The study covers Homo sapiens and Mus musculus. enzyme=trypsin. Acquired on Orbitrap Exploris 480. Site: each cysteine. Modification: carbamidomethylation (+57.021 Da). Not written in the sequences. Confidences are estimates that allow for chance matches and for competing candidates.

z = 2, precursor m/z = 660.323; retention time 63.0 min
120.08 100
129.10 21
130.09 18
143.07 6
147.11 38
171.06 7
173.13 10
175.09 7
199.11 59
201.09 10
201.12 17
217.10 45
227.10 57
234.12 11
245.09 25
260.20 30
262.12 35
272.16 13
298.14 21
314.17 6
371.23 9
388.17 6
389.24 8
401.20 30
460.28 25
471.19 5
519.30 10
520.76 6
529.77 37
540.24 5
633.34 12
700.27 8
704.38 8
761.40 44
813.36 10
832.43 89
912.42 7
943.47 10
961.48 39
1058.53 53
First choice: FNPEAGANCLVK, 98%
PTMs: only the fixed ones | Monoisotopic mass: 1318.6340 Da | Share of listed intensity explained: 75% | Bond coverage: 8 of 11 | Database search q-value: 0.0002 | Precursor neutral mass: 1318.631 Da | Residues whose order the peaks leave open: F1-N2, C9-V11
Ion assignments: y1 at 147.11 | y4 at 519.30 | y5 at 633.34 | y6 at 704.38 | y7 at 761.40 | y8 at 832.43 | y9 at 961.48 | y10 at 1058.53 | y10(2+) at 529.77 | b2 at 262.12 | y1-H2O at 129.10 | y1-NH3 at 130.09 | y9-H2O at 943.47 | y10-H2O(2+) at 520.76 | b2-NH3 at 245.09 | b4-NH3 at 471.19 | a2 at 234.12 | int. PE-CO at 199.11 | int. EA at 201.09 | int. PE at 227.10 | int. PEA at 298.14 | int. NCL at 388.17 | int. PEAGAN at 540.24 | immonium F at 120.08